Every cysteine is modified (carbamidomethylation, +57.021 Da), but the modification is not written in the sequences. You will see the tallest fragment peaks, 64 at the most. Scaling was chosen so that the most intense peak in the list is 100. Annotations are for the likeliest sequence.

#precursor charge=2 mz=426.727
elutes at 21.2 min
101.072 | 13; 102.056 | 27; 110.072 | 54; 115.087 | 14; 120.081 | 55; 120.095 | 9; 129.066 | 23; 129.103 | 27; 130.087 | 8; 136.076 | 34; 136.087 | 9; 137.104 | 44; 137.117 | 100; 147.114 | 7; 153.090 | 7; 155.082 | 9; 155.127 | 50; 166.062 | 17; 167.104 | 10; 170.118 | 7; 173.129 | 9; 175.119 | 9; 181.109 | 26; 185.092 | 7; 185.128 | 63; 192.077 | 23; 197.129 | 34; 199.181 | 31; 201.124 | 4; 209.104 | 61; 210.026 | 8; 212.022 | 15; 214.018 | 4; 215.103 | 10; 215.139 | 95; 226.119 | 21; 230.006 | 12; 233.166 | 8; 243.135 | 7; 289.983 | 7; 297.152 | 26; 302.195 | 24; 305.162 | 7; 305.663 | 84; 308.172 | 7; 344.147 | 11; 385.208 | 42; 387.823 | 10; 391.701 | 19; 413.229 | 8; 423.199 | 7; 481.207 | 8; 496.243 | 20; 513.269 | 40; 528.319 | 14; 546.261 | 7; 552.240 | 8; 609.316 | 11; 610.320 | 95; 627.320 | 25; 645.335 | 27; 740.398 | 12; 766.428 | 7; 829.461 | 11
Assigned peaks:
185.128  y1
385.208  y3
513.269  y4
610.320  y5
305.663  y5^2
243.135  b2
496.243  y4-NH3
297.152  y5-NH3^2
102.056  a1
215.139  a2
101.072  immonium Q
Match: EIPQAER(+10.01)
Estimated confidence: 95%
PTMs: a heavy SILAC label on R7 | Matched intensity: 34% | Bonds covered: 4 of 6 | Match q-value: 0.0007 | Neutral mass: 851.439 Da | Order not shown by the fragments: E1-I2, A5-E6

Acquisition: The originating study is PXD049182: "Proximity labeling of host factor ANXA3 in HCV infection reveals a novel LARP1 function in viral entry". Sample conditions: organism: Homo sapiens; hepatitis C virus; strain: Huh7.5; material: cell lysate streptavidin pull-down; extract: biotinylated proteins, streptavidin enrichment, in-gel trypsin digest. The enzyme used for digestion was trypsin. Acquired on Q Exactive with HCD.